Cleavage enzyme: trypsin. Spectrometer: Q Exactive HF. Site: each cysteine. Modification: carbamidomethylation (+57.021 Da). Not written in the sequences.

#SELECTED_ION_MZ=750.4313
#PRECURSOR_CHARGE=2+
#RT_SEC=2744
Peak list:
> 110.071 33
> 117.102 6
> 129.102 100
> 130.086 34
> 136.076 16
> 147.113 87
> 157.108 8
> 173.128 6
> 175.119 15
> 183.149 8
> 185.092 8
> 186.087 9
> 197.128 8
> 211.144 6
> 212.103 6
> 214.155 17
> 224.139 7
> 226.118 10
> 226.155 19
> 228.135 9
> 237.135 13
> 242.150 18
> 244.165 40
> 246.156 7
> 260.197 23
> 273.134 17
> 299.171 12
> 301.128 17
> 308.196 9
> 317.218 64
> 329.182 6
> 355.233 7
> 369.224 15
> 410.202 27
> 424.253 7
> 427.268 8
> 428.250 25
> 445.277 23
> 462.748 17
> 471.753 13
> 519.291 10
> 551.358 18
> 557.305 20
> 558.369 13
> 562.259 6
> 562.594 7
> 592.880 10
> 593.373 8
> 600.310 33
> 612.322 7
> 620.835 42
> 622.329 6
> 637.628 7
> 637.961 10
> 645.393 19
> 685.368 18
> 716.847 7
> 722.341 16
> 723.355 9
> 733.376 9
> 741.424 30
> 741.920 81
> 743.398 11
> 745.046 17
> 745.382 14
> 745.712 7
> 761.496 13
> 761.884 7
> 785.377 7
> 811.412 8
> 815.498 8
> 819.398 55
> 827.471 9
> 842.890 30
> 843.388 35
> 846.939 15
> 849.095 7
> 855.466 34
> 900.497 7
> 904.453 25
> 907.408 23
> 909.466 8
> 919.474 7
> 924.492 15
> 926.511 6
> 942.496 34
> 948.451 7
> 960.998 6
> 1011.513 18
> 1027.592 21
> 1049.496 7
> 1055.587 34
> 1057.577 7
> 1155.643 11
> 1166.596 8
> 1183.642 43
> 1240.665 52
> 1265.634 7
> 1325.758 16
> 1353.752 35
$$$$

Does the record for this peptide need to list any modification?
No modifications to list.

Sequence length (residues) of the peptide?
It has 14 residues.

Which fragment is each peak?
- 147.11: y1
- 260.20: y2
- 317.22: y3
- 445.28: y4
- 645.39: y6
- 815.50: y8
- 557.31: b5
- 685.37: b6
- 855.47: b8
- 942.50: b9
- 471.75: b9++
- 1055.59: b10
- 1183.64: b11
- 1240.67: b12
- 620.84: b12++
- 1353.75: b13
- 129.10: y1-H2O
- 130.09: y1-NH3
- 427.27: y4-H2O
- 428.25: y4-NH3
- 924.49: b9-H2O
- 462.75: b9-H2O++
- 519.29: b10-H2O++
- 612.32: b12-NH3++
- 827.47: a8
- 1027.59: a10
- 1155.64: a11
- 1325.76: a13
- 741.42: prec-H2O++
- 741.92: prec-NH3++
- 186.09: internal QG
- 299.17: internal QGL
- 329.18: internal SLQ

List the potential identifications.
RLASEQGLSLQGLK (very high, 99%)
Another precursor seems to contribute: QLIVGVNKM(+15.99)DSTEPPYSEAR (3+, m/z 750.71): y1 175.12, b2 242.15, y2 246.16, b3 355.23, y6 722.34, y7 819.40, y9 1049.50